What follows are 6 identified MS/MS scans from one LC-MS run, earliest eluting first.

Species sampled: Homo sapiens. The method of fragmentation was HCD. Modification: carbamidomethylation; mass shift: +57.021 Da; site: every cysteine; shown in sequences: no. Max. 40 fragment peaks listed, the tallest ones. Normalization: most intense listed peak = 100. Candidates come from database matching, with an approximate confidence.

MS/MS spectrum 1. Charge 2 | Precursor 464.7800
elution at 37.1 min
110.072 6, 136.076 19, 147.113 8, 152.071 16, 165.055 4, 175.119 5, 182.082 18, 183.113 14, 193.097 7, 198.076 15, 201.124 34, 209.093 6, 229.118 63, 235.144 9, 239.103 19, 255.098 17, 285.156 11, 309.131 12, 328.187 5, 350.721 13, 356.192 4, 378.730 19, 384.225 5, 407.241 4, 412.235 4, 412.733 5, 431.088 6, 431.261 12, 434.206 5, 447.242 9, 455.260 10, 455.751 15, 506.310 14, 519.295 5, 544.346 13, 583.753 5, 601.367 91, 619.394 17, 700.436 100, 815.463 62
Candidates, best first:
  LDVGINAVK, probability 90%
Calculated monoisotopic mass: 927.5389 Da
Neutral mass: 927.545 Da
Ions assigned:
y1	147.113
a2	201.124
b2	229.118
int. GIN	285.156
b3	328.187
y7++	350.721
int. GINA	356.192
int. VGIN	384.225
y4	431.261
y5	544.346
y6	601.367
y7	700.436
y8	815.463

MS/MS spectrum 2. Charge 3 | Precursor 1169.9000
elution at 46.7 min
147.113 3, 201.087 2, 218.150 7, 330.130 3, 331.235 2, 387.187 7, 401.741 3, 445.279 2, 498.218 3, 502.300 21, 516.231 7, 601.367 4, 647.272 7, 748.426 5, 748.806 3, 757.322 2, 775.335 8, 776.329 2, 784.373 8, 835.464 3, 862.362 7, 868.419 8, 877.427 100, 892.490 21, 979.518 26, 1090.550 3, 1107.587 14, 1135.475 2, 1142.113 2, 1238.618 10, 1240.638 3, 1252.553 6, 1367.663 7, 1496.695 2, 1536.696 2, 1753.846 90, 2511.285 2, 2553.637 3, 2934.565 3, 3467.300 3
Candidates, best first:
  [+43.0058]-IFLCISVGDATTIRYSVAEEMESGSFVANVAK, probability 90%
Calculated monoisotopic mass: 3506.7062 Da
Neutral mass: 3506.678 Da
Ions assigned:
y1	147.113
y2	218.150
int. AEE	330.130
int. SVAE	387.187
y5	502.300
y6	601.367
y8	835.464
y9	892.490
y10	979.518
y11-H2O	1090.550

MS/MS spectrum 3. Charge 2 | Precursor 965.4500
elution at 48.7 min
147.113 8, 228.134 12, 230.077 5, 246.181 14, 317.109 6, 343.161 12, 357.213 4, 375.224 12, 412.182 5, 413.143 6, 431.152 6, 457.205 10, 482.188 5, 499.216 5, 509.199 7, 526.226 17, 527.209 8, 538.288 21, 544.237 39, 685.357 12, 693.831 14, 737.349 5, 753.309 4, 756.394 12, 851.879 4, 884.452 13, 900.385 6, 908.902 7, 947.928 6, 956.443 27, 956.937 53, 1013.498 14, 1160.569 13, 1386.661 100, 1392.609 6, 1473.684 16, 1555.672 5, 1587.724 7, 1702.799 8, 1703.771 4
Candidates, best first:
  INDNSPEFEQAFYEVK, probability 99%
Calculated monoisotopic mass: 1928.8792 Da
Neutral mass: 1928.885 Da
Ions assigned:
y1	147.113
b2	228.134
int. ND	230.077
y2	246.181
int. DNS	317.109
b3	343.161
y3-H2O	357.213
y3	375.224
int. NDNS	431.152
b4	457.205
b5-H2O	526.226
b5-NH3	527.209
y4	538.288
b5	544.237
y5	685.357
y11++	693.831
y12++	737.349
b7-NH3	753.309
y6	756.394
y14++	851.879
y7	884.452
y15++	908.902
precursor-H2O++	956.443
precursor-NH3++	956.937
y8	1013.498
y9	1160.569
y11	1386.661
b12	1392.609
y12	1473.684
b13	1555.672
y13	1587.724

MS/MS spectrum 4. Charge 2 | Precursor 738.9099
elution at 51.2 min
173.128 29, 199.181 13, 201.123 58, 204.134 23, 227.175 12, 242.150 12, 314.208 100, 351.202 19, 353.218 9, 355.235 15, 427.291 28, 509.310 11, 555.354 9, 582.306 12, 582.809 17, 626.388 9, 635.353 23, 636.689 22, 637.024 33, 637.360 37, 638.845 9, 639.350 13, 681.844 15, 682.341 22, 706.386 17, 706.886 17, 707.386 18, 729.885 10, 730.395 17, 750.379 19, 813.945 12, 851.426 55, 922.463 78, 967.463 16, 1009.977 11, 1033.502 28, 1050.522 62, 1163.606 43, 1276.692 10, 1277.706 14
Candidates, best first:
  SIIIQATDGGGLFGK, probability 99%
Calculated monoisotopic mass: 1475.7984 Da
Neutral mass: 1475.805 Da
Ions assigned:
a2	173.128
int. II-CO	199.181
b2	201.123
y2	204.134
int. II	227.175
int. IQ	242.150
b3	314.208
y3	351.202
int. IIQ	355.235
b4	427.291
b5	555.354
y12++	582.306
y12++ isotope	582.809
b6	626.388
y7	635.353
y13++	638.845
y13++ isotope	639.350
precursor-NH3++	730.395
y8	750.379
y9	851.426
y10	922.463
y11-NH3	1033.502
y11	1050.522
y12	1163.606
y13	1276.692
y13 isotope	1277.706

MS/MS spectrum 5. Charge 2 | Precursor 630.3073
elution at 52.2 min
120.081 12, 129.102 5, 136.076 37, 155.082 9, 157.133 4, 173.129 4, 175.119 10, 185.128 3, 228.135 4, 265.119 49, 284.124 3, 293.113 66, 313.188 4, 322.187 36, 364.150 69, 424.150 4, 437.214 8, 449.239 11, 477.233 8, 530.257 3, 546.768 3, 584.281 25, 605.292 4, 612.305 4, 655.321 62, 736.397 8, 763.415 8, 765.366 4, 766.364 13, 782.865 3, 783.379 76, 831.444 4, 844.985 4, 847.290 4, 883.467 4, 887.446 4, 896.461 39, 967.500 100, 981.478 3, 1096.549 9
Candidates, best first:
  YEALQAFDFR, probability 99%
Calculated monoisotopic mass: 1258.5982 Da
Neutral mass: 1258.600 Da
Ions assigned:
immonium F	120.081
immonium Y	136.076
int. AL-CO	157.133
y1	175.119
int. AL	185.128
a2	265.119
b2	293.113
int. ALQ	313.188
y2	322.187
b3	364.150
y3	437.214
a4	449.239
b4	477.233
y4	584.281
b5	605.292
y5	655.321
y6-H2O	765.366
y6	783.379
y7	896.461
y8	967.500
y9	1096.549

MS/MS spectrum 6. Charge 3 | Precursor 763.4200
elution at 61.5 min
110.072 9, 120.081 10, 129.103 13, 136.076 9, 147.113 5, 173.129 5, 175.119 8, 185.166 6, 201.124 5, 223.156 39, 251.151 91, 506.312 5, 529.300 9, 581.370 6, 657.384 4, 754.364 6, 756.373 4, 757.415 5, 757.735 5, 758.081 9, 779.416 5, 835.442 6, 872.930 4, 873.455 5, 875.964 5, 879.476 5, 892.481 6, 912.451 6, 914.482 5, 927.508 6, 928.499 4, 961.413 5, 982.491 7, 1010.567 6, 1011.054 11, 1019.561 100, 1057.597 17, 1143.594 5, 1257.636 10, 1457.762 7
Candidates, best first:
  HLPLASLVSINTDNGHLFALR, probability 90%
Calculated monoisotopic mass: 2287.2437 Da
Neutral mass: 2287.238 Da
Ions assigned:
immonium H	110.072
immonium F	120.081
int. SL-CO	173.129
y1	175.119
int. SL	201.124
a2	223.156
b2	251.151
y4	506.312
int. PLASLV	581.370
precursor-H2O+++	757.415
b16++	835.442
y17++	914.482
y8	927.508
y19-H2O++	1010.567
y19-NH3++	1011.054
y19++	1019.561
y10	1143.594
y11	1257.636
y13	1457.762